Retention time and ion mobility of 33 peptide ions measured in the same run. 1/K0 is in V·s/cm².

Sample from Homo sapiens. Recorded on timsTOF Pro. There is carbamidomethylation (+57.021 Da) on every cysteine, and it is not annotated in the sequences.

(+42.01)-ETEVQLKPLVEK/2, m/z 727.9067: 57.6 min, 1/K0 1.057
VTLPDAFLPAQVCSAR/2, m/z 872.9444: 77.2 min, 1/K0 1.107
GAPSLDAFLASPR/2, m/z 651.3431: 69.1 min, 1/K0 0.987
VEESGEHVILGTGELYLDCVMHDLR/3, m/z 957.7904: 93.4 min, 1/K0 1.167
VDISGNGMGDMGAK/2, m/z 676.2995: 41.3 min, 1/K0 0.952
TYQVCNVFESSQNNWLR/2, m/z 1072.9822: 74.7 min, 1/K0 1.199
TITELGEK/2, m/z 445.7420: 26.9 min, 1/K0 0.793
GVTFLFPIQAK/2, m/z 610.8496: 79.5 min, 1/K0 0.913
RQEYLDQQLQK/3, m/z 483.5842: 28.8 min, 1/K0 0.780
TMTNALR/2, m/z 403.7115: 20.3 min, 1/K0 0.759
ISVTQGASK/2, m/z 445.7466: 18.1 min, 1/K0 0.769
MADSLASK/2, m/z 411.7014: 18.4 min, 1/K0 0.762
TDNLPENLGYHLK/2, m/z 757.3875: 48.3 min, 1/K0 1.027
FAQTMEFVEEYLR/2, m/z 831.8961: 86.2 min, 1/K0 1.070
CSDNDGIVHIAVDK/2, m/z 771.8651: 41.6 min, 1/K0 1.014
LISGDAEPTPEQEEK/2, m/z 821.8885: 34.0 min, 1/K0 1.011
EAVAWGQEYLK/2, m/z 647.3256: 55.6 min, 1/K0 0.952
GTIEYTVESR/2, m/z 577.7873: 34.1 min, 1/K0 0.916
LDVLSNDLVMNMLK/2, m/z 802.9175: 95.8 min, 1/K0 1.038
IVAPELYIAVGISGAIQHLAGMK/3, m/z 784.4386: 109.8 min, 1/K0 1.062
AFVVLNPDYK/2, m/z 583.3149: 56.6 min, 1/K0 0.936
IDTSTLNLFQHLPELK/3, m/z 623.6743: 85.9 min, 1/K0 0.837
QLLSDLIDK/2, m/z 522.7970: 62.7 min, 1/K0 0.884
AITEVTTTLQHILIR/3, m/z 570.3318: 79.7 min, 1/K0 0.837
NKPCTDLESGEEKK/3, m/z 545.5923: 14.7 min, 1/K0 0.822
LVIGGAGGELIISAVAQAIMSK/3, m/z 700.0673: 110.6 min, 1/K0 0.987
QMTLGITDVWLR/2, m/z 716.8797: 84.8 min, 1/K0 1.004
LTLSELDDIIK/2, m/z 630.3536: 82.5 min, 1/K0 0.961
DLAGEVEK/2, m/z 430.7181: 30.0 min, 1/K0 0.794
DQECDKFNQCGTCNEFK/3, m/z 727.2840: 35.1 min, 1/K0 0.864
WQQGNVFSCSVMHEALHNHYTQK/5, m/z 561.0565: 53.0 min, 1/K0 0.835
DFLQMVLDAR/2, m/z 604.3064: 93.8 min, 1/K0 0.900
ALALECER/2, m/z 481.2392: 31.0 min, 1/K0 0.830